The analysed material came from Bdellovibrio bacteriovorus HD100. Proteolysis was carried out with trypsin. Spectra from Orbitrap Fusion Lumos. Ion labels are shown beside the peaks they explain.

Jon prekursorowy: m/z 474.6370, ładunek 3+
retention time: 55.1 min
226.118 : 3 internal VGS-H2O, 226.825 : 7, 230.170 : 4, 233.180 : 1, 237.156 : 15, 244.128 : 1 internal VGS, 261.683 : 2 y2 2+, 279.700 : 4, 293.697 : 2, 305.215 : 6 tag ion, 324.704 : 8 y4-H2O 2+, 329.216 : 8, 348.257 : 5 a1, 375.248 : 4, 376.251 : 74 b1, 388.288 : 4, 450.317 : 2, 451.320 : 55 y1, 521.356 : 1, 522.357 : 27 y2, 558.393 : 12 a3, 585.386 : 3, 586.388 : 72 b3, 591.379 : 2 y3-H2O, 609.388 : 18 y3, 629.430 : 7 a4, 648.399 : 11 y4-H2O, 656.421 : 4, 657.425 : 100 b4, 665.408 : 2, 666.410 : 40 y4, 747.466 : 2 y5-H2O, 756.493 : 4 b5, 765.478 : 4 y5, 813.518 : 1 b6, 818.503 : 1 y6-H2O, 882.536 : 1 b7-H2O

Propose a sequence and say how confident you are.
1. [TMTpro]-APIAVGSAK[TMTpro] 0.99

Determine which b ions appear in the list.
b1, b3, b4, b5 and b6.

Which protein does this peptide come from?
Uncharacterized protein (Bd1852, Q6MLZ9), residues 208 to 216.

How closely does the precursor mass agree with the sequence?
Computed m/z 474.6372, giving -0.5 ppm error.